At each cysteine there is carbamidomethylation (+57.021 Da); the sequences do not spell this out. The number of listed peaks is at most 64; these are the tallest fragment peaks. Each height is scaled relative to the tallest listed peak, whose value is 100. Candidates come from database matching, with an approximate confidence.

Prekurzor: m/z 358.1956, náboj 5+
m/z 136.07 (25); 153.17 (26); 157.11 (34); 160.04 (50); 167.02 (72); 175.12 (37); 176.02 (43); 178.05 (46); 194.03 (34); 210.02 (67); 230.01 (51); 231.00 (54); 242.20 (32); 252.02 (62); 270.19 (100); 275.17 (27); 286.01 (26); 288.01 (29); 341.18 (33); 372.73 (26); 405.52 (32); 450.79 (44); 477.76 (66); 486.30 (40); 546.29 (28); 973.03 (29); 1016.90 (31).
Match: RLPNNTHYELFARR
Match probability: 90%
Alternative assignments: none close
Modifications: none
Calculated mass: 1785.9387 Da
Precursor error: +1.6 ppm
Explained intensity: 31%
Bond coverage: 5 of 13
Neutral mass: 1785.942 Da
Order taken from the database: R1-L2, P3-T6, Y8-L10, F11-R13
Ions assigned: y(1) 175.12; y(4)²⁺ 275.17; y(7)²⁺ 477.76; y(8)²⁺ 546.29; b(2) 270.19; y(1)-H2O 157.11; a(2) 242.20; imm(Y) 136.07

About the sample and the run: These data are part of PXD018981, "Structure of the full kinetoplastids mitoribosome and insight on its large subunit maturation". Organisms in this study: Leishmania tarentolae and Trypanosoma cruzi cruzi. Enzyme: trypsin. Measurements were performed with Q Exactive as the instrument.